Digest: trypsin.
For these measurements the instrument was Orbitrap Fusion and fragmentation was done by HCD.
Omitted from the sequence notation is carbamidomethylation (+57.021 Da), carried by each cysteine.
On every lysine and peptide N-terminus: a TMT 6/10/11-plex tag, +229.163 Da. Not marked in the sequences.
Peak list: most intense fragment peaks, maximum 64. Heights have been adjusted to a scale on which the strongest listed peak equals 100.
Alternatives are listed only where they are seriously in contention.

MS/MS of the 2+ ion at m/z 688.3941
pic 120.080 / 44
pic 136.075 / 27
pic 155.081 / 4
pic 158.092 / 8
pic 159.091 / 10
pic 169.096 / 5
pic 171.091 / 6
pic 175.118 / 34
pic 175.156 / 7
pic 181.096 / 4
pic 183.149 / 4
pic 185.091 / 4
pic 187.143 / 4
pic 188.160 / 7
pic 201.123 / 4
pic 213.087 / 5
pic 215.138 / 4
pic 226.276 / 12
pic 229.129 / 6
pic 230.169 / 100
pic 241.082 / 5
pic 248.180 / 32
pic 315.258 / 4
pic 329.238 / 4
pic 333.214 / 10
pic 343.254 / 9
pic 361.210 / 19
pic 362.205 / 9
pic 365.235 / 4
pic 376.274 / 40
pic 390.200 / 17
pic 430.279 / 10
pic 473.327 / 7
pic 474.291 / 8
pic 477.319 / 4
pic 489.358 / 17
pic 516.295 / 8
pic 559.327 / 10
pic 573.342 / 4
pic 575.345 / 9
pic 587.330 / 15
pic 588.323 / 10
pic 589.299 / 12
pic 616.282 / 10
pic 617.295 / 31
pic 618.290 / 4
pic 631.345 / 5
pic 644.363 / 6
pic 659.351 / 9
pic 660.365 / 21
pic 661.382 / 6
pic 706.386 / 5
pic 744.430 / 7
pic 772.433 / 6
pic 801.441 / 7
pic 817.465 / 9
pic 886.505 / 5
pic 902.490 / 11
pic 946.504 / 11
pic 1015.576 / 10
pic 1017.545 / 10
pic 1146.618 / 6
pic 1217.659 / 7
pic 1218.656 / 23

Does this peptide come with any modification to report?
No, there is none to report.

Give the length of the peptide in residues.
Number of residues: 10.

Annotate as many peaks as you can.
175.12 y1 +R; 430.28 y4 +ALA; 801.44 y7 +IEE; 902.49 y8 +T; 1015.58 y9 +I; 361.21 b1 +M; 474.29 b2 +I; 575.35 b3 +T; 817.47 b5 +IE; 946.50 b6 +E; 1017.55 b7 +A; 158.09 y1-NH3; 229.13 y2-NH3; 333.21 a1; 230.17 whole tag

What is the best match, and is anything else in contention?
1. MITIEEALAR [secure, 99%]

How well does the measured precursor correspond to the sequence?
The calculated m/z is 688.3945, so the error is -0.5 ppm.